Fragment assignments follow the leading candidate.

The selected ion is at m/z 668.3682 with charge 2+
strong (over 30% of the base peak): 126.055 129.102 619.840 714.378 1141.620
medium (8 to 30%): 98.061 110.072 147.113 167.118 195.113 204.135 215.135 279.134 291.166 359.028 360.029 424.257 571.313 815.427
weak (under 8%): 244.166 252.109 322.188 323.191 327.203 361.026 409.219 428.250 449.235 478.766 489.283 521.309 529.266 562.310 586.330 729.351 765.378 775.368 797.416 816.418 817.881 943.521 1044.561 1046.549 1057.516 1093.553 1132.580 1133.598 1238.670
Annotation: y13++ 619.840; y8 714.378; y1-H2O 129.102; y12 1141.620; b2 195.113; y12++ 571.313; y1 147.113; y9 815.427; y3 291.166; a2 167.118; y2 204.135; internal-PPTK 424.257; y13 1238.670; internal-PTK 327.203; b5 521.309; internal-PTKT 428.250; y10 943.521; y12-H2O++ 562.310; y11 1044.561; y5 449.235; b10-H2O++ 478.766; y9-H2O 797.416
Peptide candidates:
1) PPPTKTPPASASGK 99%
Modifications: none; Elemental formula: C59H98N16O19; Theoretical neutral mass: 1334.7194 Da; Matched intensity: 67%; From protein: Treacle protein (Tcof1, O08784); Position in protein: 694-707; Neutral mass: 1334.722 Da; Order not fixed by the main ion series: P7-A9, S10-A11

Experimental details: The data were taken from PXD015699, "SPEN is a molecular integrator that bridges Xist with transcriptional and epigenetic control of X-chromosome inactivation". Species sampled: Mus musculus. Recorded for this sample: material: nuclear extract; extract: GFP-trap immunoprecipitate. Proteins were cut into peptides with trypsin. The instrument was Q Exactive HF-X, and the fragmentation method was HCD.